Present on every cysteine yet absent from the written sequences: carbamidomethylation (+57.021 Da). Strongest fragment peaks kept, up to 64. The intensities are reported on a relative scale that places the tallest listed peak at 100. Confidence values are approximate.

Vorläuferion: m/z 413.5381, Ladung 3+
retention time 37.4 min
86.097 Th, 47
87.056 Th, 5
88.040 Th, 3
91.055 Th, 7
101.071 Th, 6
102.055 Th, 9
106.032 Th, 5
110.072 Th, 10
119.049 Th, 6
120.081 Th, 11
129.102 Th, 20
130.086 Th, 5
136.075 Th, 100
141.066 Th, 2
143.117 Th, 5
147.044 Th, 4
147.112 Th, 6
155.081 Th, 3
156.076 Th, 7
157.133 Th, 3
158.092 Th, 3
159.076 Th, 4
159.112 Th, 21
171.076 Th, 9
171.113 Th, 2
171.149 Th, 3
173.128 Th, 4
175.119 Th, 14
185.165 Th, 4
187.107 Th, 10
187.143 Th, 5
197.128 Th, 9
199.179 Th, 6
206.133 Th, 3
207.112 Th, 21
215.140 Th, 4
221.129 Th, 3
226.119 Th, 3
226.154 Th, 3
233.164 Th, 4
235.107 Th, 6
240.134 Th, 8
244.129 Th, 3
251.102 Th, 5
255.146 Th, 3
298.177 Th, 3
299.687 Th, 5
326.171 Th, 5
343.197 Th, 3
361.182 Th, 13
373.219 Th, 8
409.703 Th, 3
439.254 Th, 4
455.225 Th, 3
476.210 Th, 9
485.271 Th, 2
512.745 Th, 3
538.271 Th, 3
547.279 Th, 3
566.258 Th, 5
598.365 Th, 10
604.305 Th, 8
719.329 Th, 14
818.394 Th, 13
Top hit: YASVVDKDGER
How sure: 99%
Molecular formula: C52H83N15O20
Calculated mass: 1237.5939 Da
Precursor error: -1.1 ppm
Intensity explained: 41%
Species: Danio rerio
Order not fixed by the main ion series: S3-V4, G9-E10
Peak assignments: {"88.040": "Imm-D", "102.055": "Imm-E", "136.075": "Imm-Y", "158.092": "y1-NH3+", "175.119": "y1+", "207.112": "a2+", "235.107": "b2+", "343.197": "int(VDK)", "361.182": "y3+", "409.703": "y7++", "476.210": "y4+", "538.271": "y10++", "604.305": "y5+", "719.329": "y6+", "818.394": "y7+"}

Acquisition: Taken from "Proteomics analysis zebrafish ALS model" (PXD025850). Biological source: Danio rerio. Recorded for this sample: material: whole larvae; time: 6 days post fertilization. The proteins underwent trypsin digestion. Data were collected on Q Exactive.